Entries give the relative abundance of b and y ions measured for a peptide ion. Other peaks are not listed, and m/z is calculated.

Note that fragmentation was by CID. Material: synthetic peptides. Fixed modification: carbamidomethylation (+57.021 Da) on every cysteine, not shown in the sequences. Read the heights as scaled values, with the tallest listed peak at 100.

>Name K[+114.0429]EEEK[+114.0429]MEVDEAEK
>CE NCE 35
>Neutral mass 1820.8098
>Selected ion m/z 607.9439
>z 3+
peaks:
276.16 3 = y2
315.64 5 = b4++
345.67 1 = y6++
347.19 8 = y3
372.19 18 = b2
410.19 2 = y7++
436.71 25 = b5++
476.24 27 = y4
501.23 22 = b3
502.23 52 = b6++
566.75 59 = b7++
591.26 66 = y5
596.78 36 = y9++
616.28 5 = b8++
630.27 20 = b4
661.30 7 = y10++
673.80 9 = b9++
690.33 100 = y6
725.82 6 = y11++
738.32 6 = b10++
773.84 7 = b11++
790.34 3 = y12++
819.37 86 = y7
838.36 21 = b12++
872.41 23 = b5
950.41 34 = y8
1003.45 6 = b6

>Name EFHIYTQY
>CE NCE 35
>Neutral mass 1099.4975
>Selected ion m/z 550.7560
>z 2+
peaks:
182.08 53 = y1
277.12 2 = b2
310.14 10 = y2
345.67 1 = b5++
396.19 6 = b6++
411.19 15 = y3
412.70 3 = y6++
414.18 4 = b3
460.22 54 = b7++
486.23 2 = y7++
527.26 21 = b4
574.25 5 = y4
687.33 2 = y5
690.32 24 = b5
791.37 20 = b6
824.39 1 = y6
919.43 100 = b7

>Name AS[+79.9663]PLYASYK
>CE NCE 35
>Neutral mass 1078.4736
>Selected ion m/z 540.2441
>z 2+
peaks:
234.63 1 = y4++
239.04 38 = b2
310.18 6 = y2
397.21 23 = y3
421.23 77 = y7++
449.18 14 = b4
468.25 63 = y4
504.73 10 = y8++
612.24 13 = b5
631.31 44 = y5
683.28 2 = b6
744.39 11 = y6
770.31 1 = b7
841.45 100 = y7
933.38 3 = b8

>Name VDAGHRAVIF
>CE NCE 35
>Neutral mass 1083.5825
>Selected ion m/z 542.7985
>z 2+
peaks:
166.09 9 = y1
215.10 2 = b2
279.17 12 = y2
354.18 10 = b7++
371.72 2 = y6++
378.24 3 = y3
400.23 2 = y7++
403.72 56 = b8++
435.75 38 = y8++
460.26 100 = b9++
480.22 3 = b5
493.26 18 = y9++
605.38 5 = y5
636.32 3 = b6
707.36 6 = b7
742.44 4 = y6
799.46 4 = y7
806.43 31 = b8
870.49 3 = y8
919.51 37 = b9

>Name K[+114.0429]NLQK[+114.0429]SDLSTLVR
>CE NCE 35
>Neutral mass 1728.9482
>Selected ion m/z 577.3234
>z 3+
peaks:
175.12 10 = y1
244.66 2 = y4++
274.19 13 = y2
288.18 1 = y5++
299.67 2 = b4++
344.72 3 = y6++
357.19 11 = b2
387.27 23 = y3
402.23 1 = y7++
420.74 37 = b5++
445.75 8 = y8++
464.25 39 = b6++
470.27 17 = b3
488.32 57 = y4
521.77 100 = b7++
566.82 66 = y9++
598.33 32 = b4
621.83 51 = b9++
630.85 8 = y10++
672.35 15 = b10++
687.39 21 = y11++
688.44 65 = y6
728.89 15 = b11++
744.41 6 = y12++
778.43 13 = b12++
803.46 33 = y7
840.47 10 = b5
890.49 30 = y8
927.50 2 = b6
1042.53 2 = b7
1155.61 1 = b8

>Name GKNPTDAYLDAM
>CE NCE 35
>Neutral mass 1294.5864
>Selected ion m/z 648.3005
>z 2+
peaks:
186.12 1 = b2
221.10 6 = y2
300.17 6 = b3
336.12 6 = y3
449.21 11 = y4
480.74 4 = b9++
498.27 8 = b5
538.26 5 = b10++
573.77 49 = b11++
612.27 24 = y5
613.29 19 = b6
619.79 100 = y11++
683.31 9 = y6
684.33 23 = b7
798.33 6 = y7
847.39 27 = b8
899.38 2 = y8
960.48 23 = b9
996.43 13 = y9
1075.51 19 = b10
1110.48 10 = y10
1146.54 20 = b11

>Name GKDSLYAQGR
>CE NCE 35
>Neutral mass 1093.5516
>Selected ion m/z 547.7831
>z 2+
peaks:
175.12 2 = y1
186.12 18 = b2
232.14 9 = y2
301.15 19 = b3
360.20 17 = y3
388.18 7 = b4
431.24 49 = y4
432.22 8 = b8++
455.22 2 = y8++
460.73 1 = b9++
501.27 32 = b5
519.27 10 = y9++
594.30 100 = y5
664.33 20 = b6
707.38 27 = y6
735.37 11 = b7
794.42 58 = y7
863.43 10 = b8
909.44 87 = y8
920.45 3 = b9

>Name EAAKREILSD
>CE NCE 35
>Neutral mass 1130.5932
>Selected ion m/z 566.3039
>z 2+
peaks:
201.09 20 = b2
221.08 38 = y2
272.12 2 = b3
334.16 25 = y3
343.19 7 = b6++
399.73 16 = b7++
400.22 4 = b4
430.75 13 = y7++
447.24 100 = y4
456.27 38 = b8++
466.26 36 = y8++
499.79 62 = b9++
501.78 71 = y9++
556.32 22 = b5
685.36 16 = b6
732.39 36 = y6
798.45 60 = b7
860.48 13 = y7
911.53 33 = b8
931.52 16 = y8

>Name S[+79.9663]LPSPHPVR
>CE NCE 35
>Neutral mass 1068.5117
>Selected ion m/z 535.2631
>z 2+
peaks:
175.12 2 = y1
281.09 2 = b2
303.18 5 = y5++
371.24 13 = y3
378.14 1 = b3
395.22 100 = y7++
451.76 17 = y8++
508.30 3 = y4
605.35 12 = y5
692.38 13 = y6
699.29 7 = b6
789.44 10 = y7
895.41 2 = b8

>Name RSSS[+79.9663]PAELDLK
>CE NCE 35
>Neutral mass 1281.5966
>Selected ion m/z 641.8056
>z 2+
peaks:
244.14 6 = b2
260.20 59 = y2
331.17 2 = b3
375.22 10 = y3
398.16 1 = b7++
454.70 3 = b8++
488.31 35 = y4
498.17 6 = b4
512.21 2 = b9++
617.35 9 = y5
666.26 8 = b6
688.39 1 = y6
785.44 100 = y7
795.30 26 = b7
908.39 12 = b8
952.44 3 = y8
1023.41 89 = b9
1039.47 9 = y9
1136.50 14 = b10

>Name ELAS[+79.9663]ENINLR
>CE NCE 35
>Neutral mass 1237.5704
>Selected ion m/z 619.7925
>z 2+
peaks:
175.12 4 = y1
243.13 6 = b2
288.20 20 = y2
314.17 3 = b3
402.25 61 = y3
463.21 2 = y7++
481.17 7 = b4
498.73 13 = y8++
515.33 23 = y4
555.27 32 = y9++
610.21 100 = b5
629.37 30 = y5
724.25 3 = b6
758.42 8 = y6
837.34 7 = b7
925.41 13 = y7
951.38 2 = b8
996.45 15 = y8
1064.47 6 = b9
1109.54 7 = y9